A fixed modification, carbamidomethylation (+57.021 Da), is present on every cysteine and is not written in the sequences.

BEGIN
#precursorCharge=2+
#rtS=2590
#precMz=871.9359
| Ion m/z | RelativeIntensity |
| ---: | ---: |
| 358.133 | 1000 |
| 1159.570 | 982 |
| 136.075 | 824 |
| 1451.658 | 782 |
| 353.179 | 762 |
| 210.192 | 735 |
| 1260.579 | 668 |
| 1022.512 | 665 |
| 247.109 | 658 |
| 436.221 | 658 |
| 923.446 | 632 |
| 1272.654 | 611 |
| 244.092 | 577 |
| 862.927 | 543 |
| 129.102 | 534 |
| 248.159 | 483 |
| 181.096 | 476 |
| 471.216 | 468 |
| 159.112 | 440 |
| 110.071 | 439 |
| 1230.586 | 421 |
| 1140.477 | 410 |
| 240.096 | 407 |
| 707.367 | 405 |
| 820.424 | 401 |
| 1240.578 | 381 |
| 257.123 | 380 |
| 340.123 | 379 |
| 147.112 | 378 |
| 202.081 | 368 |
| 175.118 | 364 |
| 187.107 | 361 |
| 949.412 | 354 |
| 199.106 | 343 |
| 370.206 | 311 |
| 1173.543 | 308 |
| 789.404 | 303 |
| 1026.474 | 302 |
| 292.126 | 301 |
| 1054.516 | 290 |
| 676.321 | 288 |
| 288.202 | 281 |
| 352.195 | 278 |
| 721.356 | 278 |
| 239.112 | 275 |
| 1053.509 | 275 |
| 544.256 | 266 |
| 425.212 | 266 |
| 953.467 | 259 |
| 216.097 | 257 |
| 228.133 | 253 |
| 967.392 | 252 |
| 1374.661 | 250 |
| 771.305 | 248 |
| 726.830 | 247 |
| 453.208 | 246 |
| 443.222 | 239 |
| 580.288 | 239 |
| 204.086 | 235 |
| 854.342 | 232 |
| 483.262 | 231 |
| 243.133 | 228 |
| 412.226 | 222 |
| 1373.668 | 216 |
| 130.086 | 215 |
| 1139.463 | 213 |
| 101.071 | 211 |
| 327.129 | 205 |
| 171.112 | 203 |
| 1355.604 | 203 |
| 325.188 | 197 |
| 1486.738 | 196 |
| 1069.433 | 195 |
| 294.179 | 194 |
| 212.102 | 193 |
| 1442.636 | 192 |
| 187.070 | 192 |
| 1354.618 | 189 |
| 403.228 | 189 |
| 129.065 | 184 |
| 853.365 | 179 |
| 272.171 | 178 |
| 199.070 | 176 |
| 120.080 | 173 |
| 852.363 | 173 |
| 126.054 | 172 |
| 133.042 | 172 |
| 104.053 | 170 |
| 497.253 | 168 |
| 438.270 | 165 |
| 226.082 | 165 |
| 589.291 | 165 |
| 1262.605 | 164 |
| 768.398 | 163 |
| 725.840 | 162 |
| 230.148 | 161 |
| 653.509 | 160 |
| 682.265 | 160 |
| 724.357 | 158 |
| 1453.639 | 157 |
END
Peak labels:
ion	m/z
y1 +K	147.11
y2 +T	248.16
y4 +GM	436.22
y7 +TGI	707.37
y9 +TD	923.45
y10 +V	1022.51
y11 +H	1159.57
y11^2	580.29
y12 +L	1272.65
b2 +EN	244.09
b3 +N	358.13
b4 +I	471.22
b6 +LH	721.36
b7 +V	820.42
y1-H2O	129.10
y1-NH3	130.09
y2-H2O	230.15
y6-NH3	589.29
b2-H2O	226.08
b3-H2O	340.12
b4-H2O	453.21
a2	216.10
a4	443.22
prec-H2O^2	862.93
GIG internal	228.13
M immonium	104.05
H immonium	110.07
ID: ENNILHVTDTGIGMTK - fairly confident
Calculated monoisotopic mass: 1741.8669 Da | Intensity explained: 35% | Cleavages seen: 10 of 15

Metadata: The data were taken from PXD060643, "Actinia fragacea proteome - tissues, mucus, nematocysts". The analysed material came from Actinia fragacea. Sample details: extract: SDT buffer protein extract, trypsin digest. For digestion, trypsin was used. The instrument used was Q Exactive HF.